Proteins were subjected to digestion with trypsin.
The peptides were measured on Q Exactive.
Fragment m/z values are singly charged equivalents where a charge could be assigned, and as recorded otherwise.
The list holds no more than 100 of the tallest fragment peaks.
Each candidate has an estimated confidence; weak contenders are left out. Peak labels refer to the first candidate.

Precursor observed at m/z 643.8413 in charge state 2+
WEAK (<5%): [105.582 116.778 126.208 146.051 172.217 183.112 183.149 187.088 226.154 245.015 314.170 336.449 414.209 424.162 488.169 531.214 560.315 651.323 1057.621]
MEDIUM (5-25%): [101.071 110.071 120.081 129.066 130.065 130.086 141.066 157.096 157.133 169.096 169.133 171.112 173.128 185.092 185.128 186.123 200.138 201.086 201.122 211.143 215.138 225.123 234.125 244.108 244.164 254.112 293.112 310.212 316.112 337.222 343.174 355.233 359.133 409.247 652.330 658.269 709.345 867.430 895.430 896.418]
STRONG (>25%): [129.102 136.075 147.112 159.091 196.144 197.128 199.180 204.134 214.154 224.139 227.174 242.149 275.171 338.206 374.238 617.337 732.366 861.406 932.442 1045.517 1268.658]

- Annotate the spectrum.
  y1 147.112, y2 204.134, y3 275.171, y4 374.238, y5 560.315, y6 617.337, y7 732.366, y8 861.406, y9 932.442, b2 242.149, b3 355.233, y1-H2O 129.102, y1-NH3 130.086, y2-H2O 186.123, b2-H2O 224.139, b2-NH3 225.123, b3-H2O 337.222, b3-NH3 338.206, b4-NH3 409.247, b6-H2O 652.330, b7-H2O 709.345, b8-H2O 895.430, b8-NH3 896.418, a1 101.071, a2 214.154, internal-AG 129.066, internal-LA-CO 157.133, internal-VA 171.112, internal-LA 185.128, internal-LL-CO 199.180, internal-AE 201.086, internal-LL 227.174, internal-GW 244.108, internal-LAE 314.170, internal-AED 316.112, internal-GWV 343.174, internal-DGW 359.133, internal-GWVA 414.209, imm. W 159.091

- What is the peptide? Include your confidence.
  QLLAEDGWVAGK
P(correct): 0.99

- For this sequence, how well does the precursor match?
  That is an error of +1.1 ppm, since the calculated m/z is 643.8406.

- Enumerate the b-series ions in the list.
  b2 and b3.

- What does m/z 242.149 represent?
  The peak at m/z 242.149 is assigned to b2, which represents the first 2 residues (QL), charge 1+.